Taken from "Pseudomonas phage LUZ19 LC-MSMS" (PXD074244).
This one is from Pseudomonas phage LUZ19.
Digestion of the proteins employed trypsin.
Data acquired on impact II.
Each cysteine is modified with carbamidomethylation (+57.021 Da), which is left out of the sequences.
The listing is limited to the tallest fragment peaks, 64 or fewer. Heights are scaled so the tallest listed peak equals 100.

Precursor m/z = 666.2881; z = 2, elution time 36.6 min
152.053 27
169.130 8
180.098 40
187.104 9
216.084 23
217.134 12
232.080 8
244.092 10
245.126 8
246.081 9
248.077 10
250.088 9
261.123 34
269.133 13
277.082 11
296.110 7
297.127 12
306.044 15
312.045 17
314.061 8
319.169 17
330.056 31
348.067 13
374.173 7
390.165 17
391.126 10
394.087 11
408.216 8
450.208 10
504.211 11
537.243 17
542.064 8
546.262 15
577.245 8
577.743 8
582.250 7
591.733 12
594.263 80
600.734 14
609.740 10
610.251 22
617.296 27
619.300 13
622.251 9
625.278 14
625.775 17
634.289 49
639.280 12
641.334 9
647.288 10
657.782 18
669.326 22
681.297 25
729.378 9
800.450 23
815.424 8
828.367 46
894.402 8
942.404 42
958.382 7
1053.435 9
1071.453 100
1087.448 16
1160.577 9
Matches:
#1 LM(ox)ENYAGSMSGR [99%]
Modifications: oxidation on M2; Molecular formula: C53H86N16O20S2; Calculated monoisotopic mass: 1330.5646 Da; Error: -2.2 ppm; Share of listed intensity explained: 45%; Bonds covered: 8 of 11; Protein match: Internal virion protein (gp37, A9J7C5); Protein positions: 897-908; Residues the ladder does not order: Y5-A6, S10-R12
Labelled peaks: 319.169 (y3) | 450.208 (y4) | 537.243 (y5) | 594.263 (y6) | 828.367 (y8) | 942.404 (y9) | 1071.453 (y10) | 609.740 (y11++) | 261.123 (b2) | 390.165 (b3) | 504.211 (b4) | 577.245 (y6-NH3) | 647.288 (y7-H2O) | 1053.435 (y10-H2O) | 577.743 (y11-CH4SO++) | 600.734 (y11-H2O++) | 634.289 (parent-CH4SO++) | 657.782 (parent-NH3++) | 391.126 (int M(ox)EN)